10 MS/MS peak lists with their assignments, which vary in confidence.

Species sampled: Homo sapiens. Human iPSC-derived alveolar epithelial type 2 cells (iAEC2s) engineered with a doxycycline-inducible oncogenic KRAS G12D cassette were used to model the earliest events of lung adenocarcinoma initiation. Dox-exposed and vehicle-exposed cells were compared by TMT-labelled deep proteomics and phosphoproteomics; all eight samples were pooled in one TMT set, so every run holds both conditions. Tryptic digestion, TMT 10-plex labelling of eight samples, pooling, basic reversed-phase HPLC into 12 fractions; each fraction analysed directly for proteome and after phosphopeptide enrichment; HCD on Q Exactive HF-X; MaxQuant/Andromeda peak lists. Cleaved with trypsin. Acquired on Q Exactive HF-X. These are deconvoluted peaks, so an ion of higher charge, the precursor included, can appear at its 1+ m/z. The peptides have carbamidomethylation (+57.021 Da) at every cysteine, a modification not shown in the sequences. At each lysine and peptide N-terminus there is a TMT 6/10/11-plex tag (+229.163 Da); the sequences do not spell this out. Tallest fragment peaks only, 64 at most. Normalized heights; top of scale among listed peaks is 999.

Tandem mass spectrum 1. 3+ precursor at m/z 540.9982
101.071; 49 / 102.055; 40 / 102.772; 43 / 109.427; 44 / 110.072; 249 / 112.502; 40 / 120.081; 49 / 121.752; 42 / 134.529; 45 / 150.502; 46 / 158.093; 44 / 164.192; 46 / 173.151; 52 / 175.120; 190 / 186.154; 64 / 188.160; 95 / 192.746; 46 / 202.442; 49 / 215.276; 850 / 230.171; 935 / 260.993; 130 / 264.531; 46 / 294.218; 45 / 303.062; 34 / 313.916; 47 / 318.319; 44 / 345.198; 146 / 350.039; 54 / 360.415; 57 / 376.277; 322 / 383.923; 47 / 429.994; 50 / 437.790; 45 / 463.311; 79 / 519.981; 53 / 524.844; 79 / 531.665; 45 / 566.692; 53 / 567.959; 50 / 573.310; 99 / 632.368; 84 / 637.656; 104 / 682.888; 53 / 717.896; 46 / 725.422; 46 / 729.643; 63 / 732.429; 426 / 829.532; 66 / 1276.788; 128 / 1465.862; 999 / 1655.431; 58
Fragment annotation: {"y1": 376.277, "y2": 463.311, "y5^2+": 524.844, "y7": 1276.788, "b1": 345.198, "b3": 573.310, "Imm-E": 102.055, "tag ion": 230.171}
Interpretation: DVEVKESK 0.55; or anything else 0.45

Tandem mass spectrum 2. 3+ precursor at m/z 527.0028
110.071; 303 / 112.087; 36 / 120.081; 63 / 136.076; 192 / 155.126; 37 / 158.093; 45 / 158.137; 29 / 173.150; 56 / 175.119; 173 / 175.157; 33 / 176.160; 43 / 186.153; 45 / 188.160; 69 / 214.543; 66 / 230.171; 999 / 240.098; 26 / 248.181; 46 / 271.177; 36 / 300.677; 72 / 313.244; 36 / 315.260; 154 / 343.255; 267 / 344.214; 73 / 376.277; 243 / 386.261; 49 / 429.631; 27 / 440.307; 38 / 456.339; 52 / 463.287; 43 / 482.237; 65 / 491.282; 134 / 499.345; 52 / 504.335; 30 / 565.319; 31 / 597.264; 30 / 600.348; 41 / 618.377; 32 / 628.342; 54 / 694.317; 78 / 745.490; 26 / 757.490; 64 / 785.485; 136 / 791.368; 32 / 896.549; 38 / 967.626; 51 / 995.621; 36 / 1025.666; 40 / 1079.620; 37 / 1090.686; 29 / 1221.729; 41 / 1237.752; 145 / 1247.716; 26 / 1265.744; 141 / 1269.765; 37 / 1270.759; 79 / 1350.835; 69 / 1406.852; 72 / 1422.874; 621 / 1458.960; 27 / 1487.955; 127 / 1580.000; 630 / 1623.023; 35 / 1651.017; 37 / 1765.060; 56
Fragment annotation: {"y1": 376.277, "y2": 504.335, "y3": 618.377, "b1": 343.255, "a1": 315.260, "Imm-F": 120.081, "tag ion": 230.171}
Interpretation: IFNKNQK 0.45; or anything else 0.55

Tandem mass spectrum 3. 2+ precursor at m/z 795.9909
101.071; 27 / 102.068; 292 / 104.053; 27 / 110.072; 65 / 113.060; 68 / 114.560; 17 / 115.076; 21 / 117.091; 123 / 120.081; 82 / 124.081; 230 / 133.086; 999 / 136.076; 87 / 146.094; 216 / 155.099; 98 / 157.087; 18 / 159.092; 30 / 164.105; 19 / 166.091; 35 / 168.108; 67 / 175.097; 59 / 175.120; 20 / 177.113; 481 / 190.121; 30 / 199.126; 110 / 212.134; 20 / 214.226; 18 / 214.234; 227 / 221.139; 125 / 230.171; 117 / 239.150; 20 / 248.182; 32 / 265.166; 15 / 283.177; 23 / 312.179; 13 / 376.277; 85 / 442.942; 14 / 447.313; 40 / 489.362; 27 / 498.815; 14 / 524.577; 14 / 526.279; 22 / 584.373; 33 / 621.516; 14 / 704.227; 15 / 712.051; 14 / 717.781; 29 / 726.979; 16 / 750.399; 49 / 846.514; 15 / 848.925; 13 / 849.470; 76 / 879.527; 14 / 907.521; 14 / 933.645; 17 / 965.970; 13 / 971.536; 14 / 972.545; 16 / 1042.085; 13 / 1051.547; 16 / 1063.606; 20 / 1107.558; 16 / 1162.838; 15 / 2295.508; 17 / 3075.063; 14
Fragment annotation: none
Interpretation: unknown

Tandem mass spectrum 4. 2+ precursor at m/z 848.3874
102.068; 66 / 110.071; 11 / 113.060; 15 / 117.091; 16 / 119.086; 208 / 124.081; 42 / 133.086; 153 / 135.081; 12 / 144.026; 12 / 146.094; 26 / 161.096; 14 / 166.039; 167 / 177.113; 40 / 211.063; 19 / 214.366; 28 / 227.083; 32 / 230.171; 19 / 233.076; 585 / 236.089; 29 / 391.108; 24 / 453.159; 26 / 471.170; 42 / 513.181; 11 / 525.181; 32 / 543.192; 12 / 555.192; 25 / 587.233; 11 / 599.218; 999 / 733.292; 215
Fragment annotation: none
Interpretation: unidentified

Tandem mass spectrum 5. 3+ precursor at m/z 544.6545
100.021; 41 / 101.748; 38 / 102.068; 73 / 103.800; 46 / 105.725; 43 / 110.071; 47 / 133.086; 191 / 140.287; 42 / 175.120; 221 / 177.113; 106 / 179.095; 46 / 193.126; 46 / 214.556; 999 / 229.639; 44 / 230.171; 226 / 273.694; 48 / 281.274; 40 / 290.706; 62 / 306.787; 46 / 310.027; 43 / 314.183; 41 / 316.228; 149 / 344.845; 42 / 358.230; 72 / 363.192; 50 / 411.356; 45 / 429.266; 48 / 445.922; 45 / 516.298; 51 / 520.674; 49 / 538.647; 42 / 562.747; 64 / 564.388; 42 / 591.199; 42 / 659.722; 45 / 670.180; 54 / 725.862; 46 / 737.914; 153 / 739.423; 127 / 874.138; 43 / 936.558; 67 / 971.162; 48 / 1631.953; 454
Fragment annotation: {"y1": 175.120, "y3^2+": 316.228, "b1": 358.230, "b2": 429.266, "b3": 516.298, "precursor-18^3+": 538.647, "precursor": 1631.953, "tag ion": 230.171}
Interpretation: QASQELDVKR 0.55; or anything else 0.45

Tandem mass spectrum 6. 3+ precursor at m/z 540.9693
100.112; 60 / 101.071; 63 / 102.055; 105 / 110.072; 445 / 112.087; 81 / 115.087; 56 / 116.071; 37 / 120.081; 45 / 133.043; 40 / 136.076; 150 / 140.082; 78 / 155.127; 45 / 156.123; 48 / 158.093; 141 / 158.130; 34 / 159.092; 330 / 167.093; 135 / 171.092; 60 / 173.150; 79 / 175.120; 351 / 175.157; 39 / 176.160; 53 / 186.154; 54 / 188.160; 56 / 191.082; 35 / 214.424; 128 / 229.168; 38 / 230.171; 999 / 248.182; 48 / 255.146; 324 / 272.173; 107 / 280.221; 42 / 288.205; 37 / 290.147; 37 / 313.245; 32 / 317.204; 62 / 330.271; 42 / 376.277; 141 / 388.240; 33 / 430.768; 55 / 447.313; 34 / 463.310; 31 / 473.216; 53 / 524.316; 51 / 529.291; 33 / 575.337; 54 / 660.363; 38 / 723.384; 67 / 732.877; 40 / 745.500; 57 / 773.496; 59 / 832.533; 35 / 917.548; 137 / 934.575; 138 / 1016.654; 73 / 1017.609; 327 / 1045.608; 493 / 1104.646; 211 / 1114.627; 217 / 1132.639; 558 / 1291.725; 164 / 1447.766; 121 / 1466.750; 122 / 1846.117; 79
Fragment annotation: none
Interpretation: unassigned

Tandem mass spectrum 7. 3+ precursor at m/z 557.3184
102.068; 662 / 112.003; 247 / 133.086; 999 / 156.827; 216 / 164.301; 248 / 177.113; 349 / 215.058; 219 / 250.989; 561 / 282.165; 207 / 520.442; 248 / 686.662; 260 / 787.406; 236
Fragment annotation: {"y4^2+": 282.165}
Interpretation: NKEYNQFLR 0.60; or anything else 0.40

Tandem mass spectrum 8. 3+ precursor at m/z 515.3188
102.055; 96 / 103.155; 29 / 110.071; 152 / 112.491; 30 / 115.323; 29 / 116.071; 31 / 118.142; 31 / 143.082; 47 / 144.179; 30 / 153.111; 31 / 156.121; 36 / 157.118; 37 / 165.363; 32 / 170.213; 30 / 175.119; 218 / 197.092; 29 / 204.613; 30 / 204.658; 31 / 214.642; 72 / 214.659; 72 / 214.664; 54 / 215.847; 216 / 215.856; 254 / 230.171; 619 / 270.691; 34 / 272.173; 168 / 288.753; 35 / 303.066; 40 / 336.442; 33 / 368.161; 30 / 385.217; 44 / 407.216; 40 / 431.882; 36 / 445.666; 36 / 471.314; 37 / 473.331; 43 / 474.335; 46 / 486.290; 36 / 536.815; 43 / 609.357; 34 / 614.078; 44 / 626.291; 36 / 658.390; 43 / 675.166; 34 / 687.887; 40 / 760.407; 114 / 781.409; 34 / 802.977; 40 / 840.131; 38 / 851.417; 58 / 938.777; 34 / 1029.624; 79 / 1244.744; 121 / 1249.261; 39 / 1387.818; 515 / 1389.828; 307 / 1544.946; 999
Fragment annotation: none
Interpretation: no confident match

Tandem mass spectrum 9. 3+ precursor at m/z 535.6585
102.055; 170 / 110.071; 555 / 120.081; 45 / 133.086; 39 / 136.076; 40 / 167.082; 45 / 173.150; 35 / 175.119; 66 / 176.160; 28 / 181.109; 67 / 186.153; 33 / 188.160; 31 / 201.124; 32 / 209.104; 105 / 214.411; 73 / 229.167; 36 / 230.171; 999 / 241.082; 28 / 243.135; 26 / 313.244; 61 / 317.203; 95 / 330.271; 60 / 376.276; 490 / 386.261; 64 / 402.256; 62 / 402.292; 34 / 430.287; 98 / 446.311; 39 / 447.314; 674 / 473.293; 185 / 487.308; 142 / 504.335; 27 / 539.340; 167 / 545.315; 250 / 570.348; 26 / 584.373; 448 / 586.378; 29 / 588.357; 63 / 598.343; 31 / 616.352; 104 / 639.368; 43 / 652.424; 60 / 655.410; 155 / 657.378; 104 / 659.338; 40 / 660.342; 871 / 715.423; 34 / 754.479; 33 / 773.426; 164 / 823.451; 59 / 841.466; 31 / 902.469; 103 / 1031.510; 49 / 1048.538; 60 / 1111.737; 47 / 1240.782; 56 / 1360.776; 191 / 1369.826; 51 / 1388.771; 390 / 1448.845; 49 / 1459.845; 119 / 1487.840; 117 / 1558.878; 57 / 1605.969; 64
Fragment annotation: none
Interpretation: not identified

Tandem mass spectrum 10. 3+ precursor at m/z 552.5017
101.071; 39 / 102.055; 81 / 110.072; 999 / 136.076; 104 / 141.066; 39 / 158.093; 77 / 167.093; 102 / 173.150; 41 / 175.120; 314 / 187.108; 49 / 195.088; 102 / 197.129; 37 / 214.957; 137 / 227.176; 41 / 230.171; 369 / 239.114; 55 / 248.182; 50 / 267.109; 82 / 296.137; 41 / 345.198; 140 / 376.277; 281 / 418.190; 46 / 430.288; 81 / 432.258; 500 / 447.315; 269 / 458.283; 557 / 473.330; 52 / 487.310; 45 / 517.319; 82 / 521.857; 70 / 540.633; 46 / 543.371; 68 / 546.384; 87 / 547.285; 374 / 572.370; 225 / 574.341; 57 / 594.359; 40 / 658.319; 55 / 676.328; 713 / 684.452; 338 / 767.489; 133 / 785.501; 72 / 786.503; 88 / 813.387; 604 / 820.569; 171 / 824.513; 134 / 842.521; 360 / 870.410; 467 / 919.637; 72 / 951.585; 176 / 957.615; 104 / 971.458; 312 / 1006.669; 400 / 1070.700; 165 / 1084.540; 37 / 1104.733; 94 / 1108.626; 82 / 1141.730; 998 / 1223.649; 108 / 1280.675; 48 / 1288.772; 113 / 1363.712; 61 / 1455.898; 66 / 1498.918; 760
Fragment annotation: none
Interpretation: no peptide assigned